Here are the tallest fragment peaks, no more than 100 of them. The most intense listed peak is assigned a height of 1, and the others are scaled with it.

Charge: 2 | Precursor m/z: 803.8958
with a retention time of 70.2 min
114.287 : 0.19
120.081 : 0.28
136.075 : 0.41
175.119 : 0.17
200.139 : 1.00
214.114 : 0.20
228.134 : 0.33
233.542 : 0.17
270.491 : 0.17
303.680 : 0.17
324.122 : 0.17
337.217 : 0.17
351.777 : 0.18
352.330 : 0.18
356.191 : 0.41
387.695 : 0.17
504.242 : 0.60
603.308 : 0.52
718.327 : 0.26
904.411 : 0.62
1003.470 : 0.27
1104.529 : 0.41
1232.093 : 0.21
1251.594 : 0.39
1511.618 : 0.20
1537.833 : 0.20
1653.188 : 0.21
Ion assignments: 504.242 (y5), 603.308 (y6), 718.327 (y7), 904.411 (y8), 1003.470 (y9), 1104.529 (y10), 1251.594 (y11), 228.134 (b2), 356.191 (b3), 200.139 (a2), 120.081 (F immonium)
Likeliest peptide: NIQFTVWDVGGQDK 0.99
Modifications: none; Molecular formula: C72H107N19O23; Error: -1.0 ppm; Intensity explained: 61%; Bond coverage: 8 of 13; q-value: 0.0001; Source protein: ADP-ribosylation factor (ASPBRDRAFT_41524, A0A1L9UQ17); Location: 60-73; Organism: Aspergillus brasiliensis; Neutral mass: 1605.777 Da

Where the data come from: Sample source (organism): Aspergillus brasiliensis CBS 101740. Sample details: strain: CBS 101740; material: conidia; treatment: untreated control; dose: 0 J/cm2. Protease: trypsin. Data were collected on Q Exactive HF.